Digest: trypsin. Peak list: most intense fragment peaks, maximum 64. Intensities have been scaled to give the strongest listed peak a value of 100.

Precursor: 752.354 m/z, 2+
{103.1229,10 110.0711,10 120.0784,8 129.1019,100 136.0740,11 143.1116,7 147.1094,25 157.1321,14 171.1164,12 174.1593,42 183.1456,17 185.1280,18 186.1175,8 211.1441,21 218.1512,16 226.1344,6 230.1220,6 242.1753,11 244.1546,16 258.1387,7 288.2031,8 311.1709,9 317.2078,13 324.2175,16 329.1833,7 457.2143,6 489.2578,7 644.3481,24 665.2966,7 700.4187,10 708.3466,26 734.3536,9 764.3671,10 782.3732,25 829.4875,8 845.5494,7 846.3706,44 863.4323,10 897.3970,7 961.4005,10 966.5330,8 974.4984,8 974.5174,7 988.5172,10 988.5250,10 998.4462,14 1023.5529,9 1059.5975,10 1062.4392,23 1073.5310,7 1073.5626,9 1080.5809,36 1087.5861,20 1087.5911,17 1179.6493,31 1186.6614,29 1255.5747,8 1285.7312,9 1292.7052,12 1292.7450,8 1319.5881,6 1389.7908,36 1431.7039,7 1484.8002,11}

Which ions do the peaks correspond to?
ion	m/z
y(3)	457.2143
y(6)	846.3706
y(7)	961.4005
y(8)	1062.4392
y(11)	1319.5881
b(2)	185.1280
b(4)	329.1833
y(1)-18	129.1019
y(6)-64	782.3732
y(7)-64	897.3970
y(8)-64	998.4462
b(4)-18	311.1709
a(2)	157.1321
Imm-Y	136.0740

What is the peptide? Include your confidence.
IASGITDPYEM[Oxidation]YK (0.98)

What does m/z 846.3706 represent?
At m/z 846.3706 the ion is y(6), which denotes the last 6 residues (PYEMYK), charge 1+.

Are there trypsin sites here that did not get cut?
Zero missed sites.

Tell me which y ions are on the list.
y3, y6, y7, y8 and y11.

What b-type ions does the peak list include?
b2 and b4.